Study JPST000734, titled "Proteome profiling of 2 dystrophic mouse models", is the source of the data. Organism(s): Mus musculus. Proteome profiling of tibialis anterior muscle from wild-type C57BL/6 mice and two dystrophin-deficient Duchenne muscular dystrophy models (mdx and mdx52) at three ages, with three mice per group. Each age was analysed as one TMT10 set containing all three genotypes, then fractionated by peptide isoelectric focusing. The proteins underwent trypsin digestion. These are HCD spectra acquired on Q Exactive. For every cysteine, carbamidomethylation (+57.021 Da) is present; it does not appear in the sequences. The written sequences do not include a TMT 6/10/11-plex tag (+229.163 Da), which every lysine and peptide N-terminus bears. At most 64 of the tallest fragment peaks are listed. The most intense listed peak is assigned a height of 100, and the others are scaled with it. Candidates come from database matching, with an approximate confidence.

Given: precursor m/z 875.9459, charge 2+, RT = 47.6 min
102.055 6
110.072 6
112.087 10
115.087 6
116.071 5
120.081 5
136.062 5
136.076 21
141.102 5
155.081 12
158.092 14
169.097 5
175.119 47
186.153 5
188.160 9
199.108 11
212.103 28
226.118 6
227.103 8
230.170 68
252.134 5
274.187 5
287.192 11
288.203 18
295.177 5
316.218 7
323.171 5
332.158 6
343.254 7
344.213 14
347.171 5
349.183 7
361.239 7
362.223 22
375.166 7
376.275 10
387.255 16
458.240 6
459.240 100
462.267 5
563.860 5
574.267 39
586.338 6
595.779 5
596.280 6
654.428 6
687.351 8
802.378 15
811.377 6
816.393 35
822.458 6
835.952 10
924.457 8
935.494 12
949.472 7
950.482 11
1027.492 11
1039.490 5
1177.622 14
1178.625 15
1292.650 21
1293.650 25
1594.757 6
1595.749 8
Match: unassigned